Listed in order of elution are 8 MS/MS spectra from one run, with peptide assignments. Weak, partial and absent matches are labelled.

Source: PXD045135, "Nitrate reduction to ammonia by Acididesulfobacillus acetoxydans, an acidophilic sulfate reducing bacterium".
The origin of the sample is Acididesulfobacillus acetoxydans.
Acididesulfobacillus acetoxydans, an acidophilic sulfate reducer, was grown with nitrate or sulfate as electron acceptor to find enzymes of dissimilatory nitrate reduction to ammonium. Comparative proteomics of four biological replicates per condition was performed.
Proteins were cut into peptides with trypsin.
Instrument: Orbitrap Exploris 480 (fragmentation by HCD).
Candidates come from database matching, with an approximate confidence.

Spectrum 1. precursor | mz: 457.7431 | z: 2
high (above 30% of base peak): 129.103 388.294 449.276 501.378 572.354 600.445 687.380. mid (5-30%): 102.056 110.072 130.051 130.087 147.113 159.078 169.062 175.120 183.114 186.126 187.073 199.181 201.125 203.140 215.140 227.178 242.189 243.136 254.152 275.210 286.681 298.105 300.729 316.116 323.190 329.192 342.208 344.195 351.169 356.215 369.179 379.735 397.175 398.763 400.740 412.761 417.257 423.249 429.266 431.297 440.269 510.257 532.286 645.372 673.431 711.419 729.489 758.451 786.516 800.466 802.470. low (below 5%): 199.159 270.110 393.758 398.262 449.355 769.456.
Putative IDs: no confident match
Observed mass: 913.472 Da

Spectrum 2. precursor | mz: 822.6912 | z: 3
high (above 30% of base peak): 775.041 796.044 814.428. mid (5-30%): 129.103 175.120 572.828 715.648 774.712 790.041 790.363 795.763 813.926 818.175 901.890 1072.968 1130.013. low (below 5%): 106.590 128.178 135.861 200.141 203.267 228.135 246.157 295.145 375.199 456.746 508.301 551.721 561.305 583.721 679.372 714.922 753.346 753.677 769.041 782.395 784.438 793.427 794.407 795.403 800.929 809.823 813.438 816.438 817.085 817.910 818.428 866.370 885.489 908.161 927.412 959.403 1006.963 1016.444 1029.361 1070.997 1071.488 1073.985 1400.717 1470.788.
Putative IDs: unassigned
Observed mass: 2465.052 Da

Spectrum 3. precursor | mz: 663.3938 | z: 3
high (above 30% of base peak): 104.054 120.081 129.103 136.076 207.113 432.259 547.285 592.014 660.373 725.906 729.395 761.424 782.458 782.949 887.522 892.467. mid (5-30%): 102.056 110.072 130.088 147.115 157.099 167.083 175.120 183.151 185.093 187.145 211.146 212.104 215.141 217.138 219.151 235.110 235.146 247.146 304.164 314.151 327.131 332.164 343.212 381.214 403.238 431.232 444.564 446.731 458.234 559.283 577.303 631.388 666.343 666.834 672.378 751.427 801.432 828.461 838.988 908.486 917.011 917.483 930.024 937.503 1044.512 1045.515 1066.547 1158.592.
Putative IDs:
  LTPLISSLKQFEIQSRK: probable, 90%
Modifications: none | Error: +6.5 ppm | Observed mass: 1987.160 Da
Peak identities: 102.056: immonium E; 120.081: immonium F; 129.103: y(1)-18; 130.088: y(1)-17; 147.115: y(1); 187.145: a(2); 215.141: b(2); 592.014: y(15)(3+); 631.388: y(5); 725.906: y(12)(2+); 782.458: y(13)(2+); 838.988: y(14)(2+); 887.522: y(15)(2+)

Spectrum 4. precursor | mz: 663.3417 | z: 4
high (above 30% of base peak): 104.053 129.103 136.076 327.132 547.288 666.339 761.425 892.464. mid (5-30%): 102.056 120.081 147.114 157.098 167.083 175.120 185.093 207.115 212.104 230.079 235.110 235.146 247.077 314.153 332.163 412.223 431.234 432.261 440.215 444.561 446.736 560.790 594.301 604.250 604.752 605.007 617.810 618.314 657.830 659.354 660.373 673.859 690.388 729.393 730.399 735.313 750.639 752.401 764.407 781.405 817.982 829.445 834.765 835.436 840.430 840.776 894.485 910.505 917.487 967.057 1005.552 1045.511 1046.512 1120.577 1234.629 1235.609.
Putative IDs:
  MDNNNELWQVRLDKIEMFRAK: probable, 90%
Modifications: none | Error: +8.3 ppm | Observed mass: 2649.338 Da
Peak identities: 102.056: immonium E; 104.053: immonium M; 120.081: immonium F; 129.103: y(1)-18; 147.114: y(1); 247.077: b(2); 560.790: y(9)-17(2+); 781.405: y(6); 840.430: y(20)(3+); 894.485: y(7); 910.505: y(14)(2+); 967.057: y(15)(2+); 1005.552: y(8)-17; 1120.577: y(9)-17

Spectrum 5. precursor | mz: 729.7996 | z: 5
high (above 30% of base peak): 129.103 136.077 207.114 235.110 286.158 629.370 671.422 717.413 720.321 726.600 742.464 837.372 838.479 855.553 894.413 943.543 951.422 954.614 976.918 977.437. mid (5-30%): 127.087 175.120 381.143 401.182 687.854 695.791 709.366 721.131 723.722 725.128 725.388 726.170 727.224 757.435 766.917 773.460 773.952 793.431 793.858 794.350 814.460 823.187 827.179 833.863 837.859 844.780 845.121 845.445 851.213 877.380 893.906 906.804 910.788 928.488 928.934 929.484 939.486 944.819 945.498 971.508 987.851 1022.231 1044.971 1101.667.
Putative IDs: unknown
Observed mass: 3643.962 Da

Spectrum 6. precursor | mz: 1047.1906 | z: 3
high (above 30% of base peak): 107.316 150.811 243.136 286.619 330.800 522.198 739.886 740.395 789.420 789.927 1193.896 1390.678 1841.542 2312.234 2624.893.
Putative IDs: unidentified
Observed mass: 3138.550 Da

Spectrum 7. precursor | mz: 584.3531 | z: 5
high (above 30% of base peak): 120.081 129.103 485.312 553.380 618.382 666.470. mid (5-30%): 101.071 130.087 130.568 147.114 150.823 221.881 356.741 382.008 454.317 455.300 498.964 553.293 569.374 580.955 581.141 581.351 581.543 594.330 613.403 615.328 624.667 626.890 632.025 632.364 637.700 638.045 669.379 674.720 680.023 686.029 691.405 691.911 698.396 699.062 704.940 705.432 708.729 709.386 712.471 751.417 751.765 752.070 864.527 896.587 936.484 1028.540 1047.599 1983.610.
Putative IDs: no reliable match
Observed mass: 2916.729 Da

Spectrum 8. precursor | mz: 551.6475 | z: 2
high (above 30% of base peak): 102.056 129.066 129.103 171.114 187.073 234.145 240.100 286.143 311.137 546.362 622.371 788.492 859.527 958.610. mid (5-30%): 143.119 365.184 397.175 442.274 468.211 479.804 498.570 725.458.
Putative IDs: no reliable match
Observed mass: 1101.280 Da